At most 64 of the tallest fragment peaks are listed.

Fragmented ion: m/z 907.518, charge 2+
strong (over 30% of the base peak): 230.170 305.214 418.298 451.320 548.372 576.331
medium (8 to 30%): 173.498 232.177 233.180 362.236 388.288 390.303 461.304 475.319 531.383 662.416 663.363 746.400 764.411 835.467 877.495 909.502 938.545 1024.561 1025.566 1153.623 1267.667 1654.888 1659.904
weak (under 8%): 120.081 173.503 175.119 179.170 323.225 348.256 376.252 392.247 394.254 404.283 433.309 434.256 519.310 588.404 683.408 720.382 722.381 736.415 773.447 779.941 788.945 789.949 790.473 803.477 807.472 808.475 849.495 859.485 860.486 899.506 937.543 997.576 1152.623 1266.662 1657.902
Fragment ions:
y2: 548.372
y1: 451.320
whole tag: 305.214
b3: 576.331
b5: 764.411
b1: 362.236
b6: 877.495
y3: 662.416
b2: 461.304
b7 13C: 1025.566
b7: 1024.561
b5-H2O: 746.400
b4: 663.363
immonium F: 120.081
b8: 1152.623
y5: 937.543
y4: 790.473
b9: 1266.662
a6: 849.495
b6-H2O: 859.485
y4-NH3: 773.447
a2: 433.309
a5: 736.415
Best match: (+304.21)-GVDSTIFQNPK(+304.21)
ID confidence: firm
Also possible: nothing close
Modifications: a TMTpro tag on the N-terminus and a TMTpro tag on K11
Molecular formula: C69[13C]14H134N16[15N]4O24
Matched intensity: 51%
Bond coverage: 10 of 10
Protein's organism: Rattus norvegicus
Residues the ladder does not order: none

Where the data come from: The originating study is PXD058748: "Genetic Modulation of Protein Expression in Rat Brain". Species: Rattus norvegicus. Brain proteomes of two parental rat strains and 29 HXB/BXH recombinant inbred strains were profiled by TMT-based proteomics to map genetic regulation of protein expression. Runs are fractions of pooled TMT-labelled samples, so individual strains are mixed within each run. Recorded for this sample: material: whole brain. Proteolytic enzyme: trypsin. Mass spectrometer: Orbitrap Fusion. Fragmentation method: HCD.